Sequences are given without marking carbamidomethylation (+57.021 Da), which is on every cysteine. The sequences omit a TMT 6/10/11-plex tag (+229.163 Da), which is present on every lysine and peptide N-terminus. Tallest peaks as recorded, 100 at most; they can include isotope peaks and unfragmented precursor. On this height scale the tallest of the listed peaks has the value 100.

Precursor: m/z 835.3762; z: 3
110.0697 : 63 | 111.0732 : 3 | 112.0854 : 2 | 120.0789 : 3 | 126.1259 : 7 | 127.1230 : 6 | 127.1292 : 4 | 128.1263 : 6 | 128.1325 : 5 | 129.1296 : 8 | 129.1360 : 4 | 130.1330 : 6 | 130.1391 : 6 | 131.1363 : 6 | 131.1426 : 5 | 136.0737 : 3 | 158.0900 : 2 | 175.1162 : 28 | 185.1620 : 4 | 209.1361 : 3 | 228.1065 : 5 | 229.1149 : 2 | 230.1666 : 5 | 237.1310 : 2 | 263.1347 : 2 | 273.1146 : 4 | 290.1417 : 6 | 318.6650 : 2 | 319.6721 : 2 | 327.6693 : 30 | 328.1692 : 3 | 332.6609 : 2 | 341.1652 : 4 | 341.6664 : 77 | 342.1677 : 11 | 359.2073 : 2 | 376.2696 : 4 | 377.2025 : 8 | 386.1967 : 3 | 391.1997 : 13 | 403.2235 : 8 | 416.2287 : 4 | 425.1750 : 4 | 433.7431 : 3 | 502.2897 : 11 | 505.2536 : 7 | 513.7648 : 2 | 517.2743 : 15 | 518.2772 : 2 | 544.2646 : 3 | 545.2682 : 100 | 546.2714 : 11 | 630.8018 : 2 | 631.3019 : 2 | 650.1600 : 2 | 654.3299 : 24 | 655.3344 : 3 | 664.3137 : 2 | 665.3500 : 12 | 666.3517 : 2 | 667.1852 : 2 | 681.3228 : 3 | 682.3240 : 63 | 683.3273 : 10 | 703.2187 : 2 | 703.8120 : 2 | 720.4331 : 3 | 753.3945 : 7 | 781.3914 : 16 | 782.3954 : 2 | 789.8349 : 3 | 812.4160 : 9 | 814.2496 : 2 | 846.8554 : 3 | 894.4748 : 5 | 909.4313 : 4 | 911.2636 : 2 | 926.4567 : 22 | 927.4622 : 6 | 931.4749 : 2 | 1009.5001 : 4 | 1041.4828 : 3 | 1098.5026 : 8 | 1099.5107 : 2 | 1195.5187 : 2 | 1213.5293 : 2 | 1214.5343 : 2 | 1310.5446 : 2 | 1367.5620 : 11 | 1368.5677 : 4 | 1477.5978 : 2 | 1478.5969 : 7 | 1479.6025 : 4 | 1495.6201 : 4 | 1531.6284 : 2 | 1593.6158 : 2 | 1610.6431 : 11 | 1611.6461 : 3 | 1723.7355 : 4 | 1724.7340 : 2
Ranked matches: {"EGEHVIDQGD[Dehydrated]DGDNFYVIDR": "likely, 75%", "EGEHVIDQGDD[Dehydrated]GDNFYVIDR": "long shot, 10%"}
Protein: cAMP-dependent protein kinase type II-beta regulatory subunit (Prkar2b, P31324)
Species: Mus musculus
Fragment annotation for the leading candidate: y1 = 175.12, y2 = 290.14, y3 = 403.22, y4 = 502.29, y5 = 665.35, y6 = 812.42, y7 = 926.46, y8 = 1041.48, y9 = 1098.50, y10 = 1213.53, y11 = 1310.54, y12 = 1367.56, y13 = 1495.62, y14 = 1610.64, y15 = 1723.74, b1 = 359.21, b2 = 416.23, b3 = 545.27, b4 = 682.32, b4 2+ = 341.67, b5 = 781.39, b5 2+ = 391.20, b6 = 894.47, b7 = 1009.50, b7 2+ = 505.25, b11 2+ = 703.81, b13 2+ = 789.83, b14 2+ = 846.86, y1-NH3 = 158.09, y2-NH3 = 273.11, y3-NH3 = 386.20, y7-NH3 = 909.43, y10-H2O = 1195.52, y13-NH3 = 1478.60, y14-NH3 = 1593.62, b4-H2O = 664.31, b4-H2O 2+ = 332.66, a3 = 517.27, a4 = 654.33, a5 = 753.39, internal-HV-CO = 209.14, internal-ID = 229.11, internal-HV = 237.13, internal-YV = 263.13, internal-NFY = 425.18, Imm-H = 110.07, Imm-R-NH3 = 112.09, Imm-F = 120.08, Imm-Y = 136.07, cleaved tag = 230.17, reporter ion = 126.13, reporter ion = 127.12, reporter ion = 127.13, reporter ion = 128.13, reporter ion = 128.13, reporter ion = 129.13, reporter ion = 129.14, reporter ion = 130.13, reporter ion = 130.14, reporter ion = 131.14, reporter ion = 131.14, Imm-H iso1 = 111.07, b4 2+ iso1 = 342.17, a3 iso1 = 518.28, b3 iso1 = 546.27, a4 iso1 = 655.33, y5 iso1 = 666.35, b4 iso1 = 683.33, b5 iso1 = 782.40, y7 iso1 = 927.46, y9 iso1 = 1099.51, y10 iso1 = 1214.53, y12 iso1 = 1368.57, y13-NH3 iso1 = 1479.60, y14 iso1 = 1611.65, y15 iso1 = 1724.73

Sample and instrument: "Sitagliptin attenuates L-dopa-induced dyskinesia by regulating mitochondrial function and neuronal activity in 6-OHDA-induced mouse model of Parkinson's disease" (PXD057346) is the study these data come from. Organism(s): Mus musculus. Sample conditions: run type: fraction series; material: striatum; mixed conditions: vehicle + L-dopa and sitagliptin + L-dopa; fraction: fraction 11. Peptides were produced with trypsin as the protease. Fragment spectra were generated by HCD and measured on Orbitrap Exploris 240.